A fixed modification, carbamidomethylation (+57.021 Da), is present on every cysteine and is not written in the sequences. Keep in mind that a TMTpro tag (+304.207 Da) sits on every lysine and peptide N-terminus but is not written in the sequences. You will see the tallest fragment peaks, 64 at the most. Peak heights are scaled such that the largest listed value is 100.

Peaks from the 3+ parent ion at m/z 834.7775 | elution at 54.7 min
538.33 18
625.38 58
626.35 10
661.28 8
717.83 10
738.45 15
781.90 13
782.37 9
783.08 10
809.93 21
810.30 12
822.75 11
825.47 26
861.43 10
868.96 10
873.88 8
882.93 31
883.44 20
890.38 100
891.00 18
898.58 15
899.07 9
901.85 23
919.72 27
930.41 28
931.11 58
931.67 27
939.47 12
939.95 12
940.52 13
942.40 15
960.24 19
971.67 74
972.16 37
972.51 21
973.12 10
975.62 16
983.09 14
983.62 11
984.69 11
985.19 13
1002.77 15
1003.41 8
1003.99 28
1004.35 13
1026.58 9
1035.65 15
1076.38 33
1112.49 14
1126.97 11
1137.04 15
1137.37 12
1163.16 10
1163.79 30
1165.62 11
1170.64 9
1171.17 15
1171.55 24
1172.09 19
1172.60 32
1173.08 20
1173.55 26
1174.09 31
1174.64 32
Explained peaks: [(538.33, "y2 +SK"), (625.38, "y3 +S"), (738.45, "y4 +I"), (825.47, "y5 +S"), (940.52, "y6 +D"), (717.83, "b6 2+"), (781.90, "b7 2+ +Q"), (882.93, "b9 2+ +DS"), (939.47, "b10 2+ +I"), (983.09, "b11 2+ +S"), (1026.58, "b12 2+ +S"), (1174.64, "b4-NH3"), (626.35, "y3 M+1")]
ID: KYMCENQDSISSK
Reliability: 0.99
PTMs: only the fixed ones; Chemical formula: C88[13C]21H179N21[15N]6O34S2; Monoisotopic mass: 2501.3076 Da; Mass error: +1.2 ppm; Matched intensity: 20%; Neutral mass: 2501.311 Da

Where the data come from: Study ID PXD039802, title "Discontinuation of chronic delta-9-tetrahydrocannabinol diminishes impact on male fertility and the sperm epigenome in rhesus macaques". Source species: Macaca mulatta. Sample details: run type: fraction series; material: seminal fluid; mixed conditions: pre-THC, moderate THC, heavy THC and post-discontinuation samples plus pooled reference. Protein cleavage by trypsin. Data were collected on Orbitrap Fusion. The fragment scans are low resolution (about ±0.5 m/z).